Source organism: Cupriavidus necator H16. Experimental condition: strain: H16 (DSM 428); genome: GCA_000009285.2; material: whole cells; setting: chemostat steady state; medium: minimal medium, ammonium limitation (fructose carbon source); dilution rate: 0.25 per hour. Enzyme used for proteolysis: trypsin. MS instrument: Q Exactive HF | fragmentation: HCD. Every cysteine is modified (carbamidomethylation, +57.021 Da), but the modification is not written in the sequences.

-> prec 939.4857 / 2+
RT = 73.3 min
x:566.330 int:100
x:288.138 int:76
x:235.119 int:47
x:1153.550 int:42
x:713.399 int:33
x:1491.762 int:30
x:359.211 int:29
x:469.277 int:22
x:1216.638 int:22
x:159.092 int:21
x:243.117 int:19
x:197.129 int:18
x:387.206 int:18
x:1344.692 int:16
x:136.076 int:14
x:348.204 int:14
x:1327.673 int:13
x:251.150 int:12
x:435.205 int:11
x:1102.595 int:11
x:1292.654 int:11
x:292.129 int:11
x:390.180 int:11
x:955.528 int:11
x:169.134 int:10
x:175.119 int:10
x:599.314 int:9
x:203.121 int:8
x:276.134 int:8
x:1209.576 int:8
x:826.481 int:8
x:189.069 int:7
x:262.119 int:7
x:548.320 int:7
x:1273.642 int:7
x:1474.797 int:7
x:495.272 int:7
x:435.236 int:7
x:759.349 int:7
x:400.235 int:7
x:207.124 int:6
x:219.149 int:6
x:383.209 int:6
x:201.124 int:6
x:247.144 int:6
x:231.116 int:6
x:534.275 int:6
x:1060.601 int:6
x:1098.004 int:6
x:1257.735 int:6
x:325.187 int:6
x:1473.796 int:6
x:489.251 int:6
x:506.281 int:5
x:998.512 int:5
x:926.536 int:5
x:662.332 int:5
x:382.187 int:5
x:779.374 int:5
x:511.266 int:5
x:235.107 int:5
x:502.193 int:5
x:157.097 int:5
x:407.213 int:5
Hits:
1) VGMVFQNFELFPHLSI	99%
Modifications: none | Chemical formula: C90H132N20O22S | Error: +1.2 ppm | Intensity explained: 69% | Bond coverage: 11 of 15 | Termini: one end was not made by the enzyme
Identified fragments: 157.097 -> b2; 189.069 -> int. GM; 201.124 -> y2-H2O; 203.121 -> int. MV-CO; 207.124 -> int. PH-CO; 219.149 -> int. VF-CO; 231.116 -> int. MV; 235.119 -> int. PH; 247.144 -> int. VF; 251.150 -> int. HL; 262.119 -> int. NF; 276.134 -> int. FQ; 288.138 -> b3; 348.204 -> int. PHL; 359.211 -> a4; 382.187 -> int. FPH; 387.206 -> b4; 390.180 -> int. FQN; 435.205 -> int. GMVF; 435.236 -> int. PHLS; 469.277 -> y4; 495.272 -> int. LFPH; 506.281 -> a5; 534.275 -> b5; 548.320 -> y5-H2O; 566.330 -> y5; 662.332 -> b6; 713.399 -> y6; 759.349 -> b7-NH3; 826.481 -> y7; 955.528 -> y8; 1102.595 -> y9; 1216.638 -> y10; 1327.673 -> y11-NH3; 1344.692 -> y11; 1491.762 -> y12